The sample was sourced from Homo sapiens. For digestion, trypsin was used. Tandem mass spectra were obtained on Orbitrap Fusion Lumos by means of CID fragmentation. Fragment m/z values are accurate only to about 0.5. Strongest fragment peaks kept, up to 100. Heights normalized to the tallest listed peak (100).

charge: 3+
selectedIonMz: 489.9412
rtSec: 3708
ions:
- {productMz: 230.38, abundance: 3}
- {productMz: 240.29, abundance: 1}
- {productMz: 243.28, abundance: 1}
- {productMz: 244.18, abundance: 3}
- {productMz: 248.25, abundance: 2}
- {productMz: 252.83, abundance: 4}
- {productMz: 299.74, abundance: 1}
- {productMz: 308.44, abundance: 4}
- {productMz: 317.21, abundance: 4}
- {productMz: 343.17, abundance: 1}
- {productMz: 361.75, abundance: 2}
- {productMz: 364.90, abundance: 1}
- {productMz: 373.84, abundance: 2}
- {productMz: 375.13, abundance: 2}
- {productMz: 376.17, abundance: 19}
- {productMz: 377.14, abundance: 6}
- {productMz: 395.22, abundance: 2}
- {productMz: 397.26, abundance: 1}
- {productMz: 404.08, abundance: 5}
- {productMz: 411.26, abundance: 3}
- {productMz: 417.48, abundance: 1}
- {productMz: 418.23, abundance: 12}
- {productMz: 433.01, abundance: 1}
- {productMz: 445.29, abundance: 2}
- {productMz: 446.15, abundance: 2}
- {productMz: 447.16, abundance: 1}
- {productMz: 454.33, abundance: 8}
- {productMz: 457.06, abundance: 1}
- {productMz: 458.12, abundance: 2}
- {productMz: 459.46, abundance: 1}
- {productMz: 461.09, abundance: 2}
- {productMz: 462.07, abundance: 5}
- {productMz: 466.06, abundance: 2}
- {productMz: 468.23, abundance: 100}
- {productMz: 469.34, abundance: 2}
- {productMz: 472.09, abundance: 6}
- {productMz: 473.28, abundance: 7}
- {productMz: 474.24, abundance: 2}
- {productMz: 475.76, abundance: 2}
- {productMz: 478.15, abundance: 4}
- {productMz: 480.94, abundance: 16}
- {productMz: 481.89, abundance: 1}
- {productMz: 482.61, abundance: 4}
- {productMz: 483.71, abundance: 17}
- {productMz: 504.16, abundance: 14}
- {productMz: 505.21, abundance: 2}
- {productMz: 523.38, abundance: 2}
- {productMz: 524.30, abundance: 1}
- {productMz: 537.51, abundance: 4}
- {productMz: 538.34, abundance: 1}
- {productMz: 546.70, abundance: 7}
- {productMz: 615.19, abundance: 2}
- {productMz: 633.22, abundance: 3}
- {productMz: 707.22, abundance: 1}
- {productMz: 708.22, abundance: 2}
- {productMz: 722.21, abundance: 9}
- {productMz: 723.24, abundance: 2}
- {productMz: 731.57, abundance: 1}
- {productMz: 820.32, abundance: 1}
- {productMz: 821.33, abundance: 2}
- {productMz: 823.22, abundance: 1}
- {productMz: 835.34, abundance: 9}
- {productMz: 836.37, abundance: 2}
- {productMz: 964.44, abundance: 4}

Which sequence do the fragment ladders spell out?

The 3+ precursor at m/z 489.9412 corresponds to a neutral mass of 1466.802 Da.

y ladder, read from the C-terminal end, beginning with water plus a proton (19.018):
y1 376.17: +357.15 = K(+229.16)
y2 504.16: +127.99 = Q
y3 633.22: +129.06 = E
From: last y ion; to: whole peptide (MH+); difference: 834.59 = unidentified residues

Reading the b ions from the N-terminus, with a proton (1.007) as the start:
b1 377.14: +376.13 = F with the terminal +229.16
b2 478.15: +101.01 = T
b4 722.21: +244.06 = a gap that could be D + E, or F + P, or L/I + M, or M(+15.99) + P
b5 835.34: +113.13 = L/I
b6 964.44: +129.10 = E
Remainder from the last b ion to MH+ minus water: 485.36 = a gap that could be K(+229.16) + Q

These steps get as far as [TMT6plex]-FT[gap 244.06]LEQK[TMT6plex], leaving the gaps open. Any L could be I.

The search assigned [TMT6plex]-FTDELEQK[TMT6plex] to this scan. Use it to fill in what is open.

- DE: calculated 244.070, observed 244.06
Calculated mass 1466.802 Da; observed 1466.802 Da.

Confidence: high
Peak assignments: 376.17 is y1 | 504.16 is y2 | 418.23 is b5^2 | 722.21 is b4 | 835.34 is b5 | 377.14 is b1 | 482.61 is b6^2 | 317.21 is y3^2 | 964.44 is b6 | 478.15 is b2 | 633.22 is y3 | 505.21 is y2 M+1 | 836.37 is b5 M+1 | 723.24 is b4 M+1